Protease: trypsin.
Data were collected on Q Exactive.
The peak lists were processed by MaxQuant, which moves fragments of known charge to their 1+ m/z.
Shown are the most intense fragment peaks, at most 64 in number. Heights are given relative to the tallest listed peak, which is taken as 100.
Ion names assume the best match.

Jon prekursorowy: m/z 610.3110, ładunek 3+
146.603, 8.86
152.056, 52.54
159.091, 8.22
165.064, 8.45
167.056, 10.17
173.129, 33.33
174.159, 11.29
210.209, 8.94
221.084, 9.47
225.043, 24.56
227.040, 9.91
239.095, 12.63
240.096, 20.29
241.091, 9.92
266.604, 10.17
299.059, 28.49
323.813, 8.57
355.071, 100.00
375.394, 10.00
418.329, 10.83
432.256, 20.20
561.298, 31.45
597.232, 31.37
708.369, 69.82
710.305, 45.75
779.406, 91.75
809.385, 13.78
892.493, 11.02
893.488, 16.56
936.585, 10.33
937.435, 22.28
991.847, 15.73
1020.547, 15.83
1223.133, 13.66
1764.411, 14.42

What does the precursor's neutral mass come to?
1827.911 Da, calculated as (m/z − 1.00728) × 3.

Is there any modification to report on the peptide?
No, nothing to report.

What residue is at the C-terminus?
That is arginine (R).

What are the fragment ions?
432.256 [y4] | 561.298 [y5 +E] | 708.369 [y6 +F] | 779.406 [y7 +A] | 892.493 [y8 +I] | 1020.547 [y9 +Q] | 597.232 [b5] | 710.305 [b6 +I] | 809.385 [b7 +V] | 937.435 [b8 +Q]

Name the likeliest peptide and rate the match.
EHDSQIVQIAFESGLR
Reliability: near certain, 99%
Also possible: nothing close